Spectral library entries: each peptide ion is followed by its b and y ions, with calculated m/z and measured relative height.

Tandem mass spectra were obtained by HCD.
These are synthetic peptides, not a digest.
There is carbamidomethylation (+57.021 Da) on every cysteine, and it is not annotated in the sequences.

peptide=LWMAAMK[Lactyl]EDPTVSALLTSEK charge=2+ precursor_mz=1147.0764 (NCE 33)
Mz 147.113 Int 12 y1
Mz 276.155 Int 5 y2
Mz 300.171 Int 100 b2
Mz 363.187 Int 17 y3
Mz 431.211 Int 26 b3
Mz 502.248 Int 14 b4
Mz 573.285 Int 17 b5
Mz 577.319 Int 25 y5
Mz 690.403 Int 19 y6
Mz 704.326 Int 8 b6
Mz 761.440 Int 21 y7
Mz 848.472 Int 35 y8
Mz 904.442 Int 5 b7
Mz 947.541 Int 7 y9
Mz 1033.484 Int 2 b8
Mz 1048.589 Int 6 y10
Mz 1145.641 Int 65 y11
Mz 1260.668 Int 21 y12
Mz 1389.711 Int 22 y13
Mz 1589.827 Int 13 y14
Mz 1720.867 Int 7 y15
Mz 1791.904 Int 4 y16

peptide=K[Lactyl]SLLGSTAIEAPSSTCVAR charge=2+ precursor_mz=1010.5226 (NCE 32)
Mz 175.119 Int 31 y1
Mz 246.156 Int 10 y2
Mz 288.155 Int 47 b2
Mz 345.224 Int 5 y3
Mz 401.239 Int 100 b3
Mz 474.732 Int 1 y9++
Mz 505.255 Int 1 y4
Mz 514.324 Int 35 b4
Mz 571.345 Int 8 b5
Mz 658.377 Int 5 b6
Mz 759.425 Int 6 b7
Mz 830.462 Int 16 b8
Mz 866.949 Int 1 y17++
Mz 943.546 Int 13 b9
Mz 948.457 Int 3 y9
Mz 1072.589 Int 6 b10
Mz 1143.626 Int 3 b11
Mz 1506.722 Int 21 y15
Mz 1732.890 Int 1 y17

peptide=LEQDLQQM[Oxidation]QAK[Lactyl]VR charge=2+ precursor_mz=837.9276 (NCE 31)
Mz 175.119 Int 100 y1
Mz 243.134 Int 63 b2
Mz 274.187 Int 56 y2
Mz 371.193 Int 14 b3
Mz 474.303 Int 40 y3
Mz 486.219 Int 47 b4
Mz 545.341 Int 25 y4
Mz 595.322 Int 2 y9++
Mz 599.304 Int 4 b5
Mz 673.399 Int 44 y5
Mz 855.421 Int 1 b7
Mz 948.493 Int 42 y7
Mz 1002.456 Int 1 b8
Mz 1076.552 Int 42 y8
Mz 1130.515 Int 3 b9
Mz 1189.636 Int 26 y9
Mz 1304.663 Int 15 y10
Mz 1432.721 Int 2 y11

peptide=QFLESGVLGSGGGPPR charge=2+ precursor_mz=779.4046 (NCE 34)
Mz 175.119 Int 19 y1
Mz 272.172 Int 21 y2
Mz 684.342 Int 4 y8
Mz 761.383 Int 2 b7
Mz 1040.548 Int 13 y12
Mz 1286.638 Int 11 b14
Mz 1429.743 Int 100 y15

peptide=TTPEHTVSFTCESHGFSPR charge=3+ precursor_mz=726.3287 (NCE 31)
Mz 203.103 Int 47 b2
Mz 272.172 Int 19 y2
Mz 300.155 Int 1 b3
Mz 350.680 Int 36 y6++
Mz 359.204 Int 25 y3
Mz 394.196 Int 18 y7++
Mz 458.717 Int 3 y8++
Mz 500.740 Int 1 b9++
Mz 506.272 Int 13 y4
Mz 538.733 Int 18 y9++
Mz 563.294 Int 100 y5
Mz 566.257 Int 2 b5
Mz 589.256 Int 11 y10++
Mz 631.280 Int 8 b11++
Mz 662.791 Int 19 y11++
Mz 667.305 Int 10 b6
Mz 700.353 Int 28 y6
Mz 706.307 Int 65 y12++
Mz 739.317 Int 2 b13++
Mz 755.841 Int 21 y13++
Mz 766.373 Int 4 b7
Mz 787.385 Int 38 y7
Mz 806.365 Int 35 y14++
Mz 807.846 Int 2 b14++
Mz 836.357 Int 2 b15++
Mz 853.405 Int 1 b8
Mz 874.894 Int 51 y15++
Mz 916.427 Int 15 y8
Mz 939.415 Int 17 y16++
Mz 987.942 Int 48 y17++
Mz 1000.473 Int 7 b9
Mz 1076.458 Int 23 y9
Mz 1101.521 Int 1 b10
Mz 1177.505 Int 21 y10
Mz 1324.574 Int 4 y11
Mz 1390.594 Int 2 b12
Mz 1411.606 Int 17 y12
Mz 1477.626 Int 2 b13
Mz 1510.674 Int 5 y13
Mz 1611.722 Int 7 y14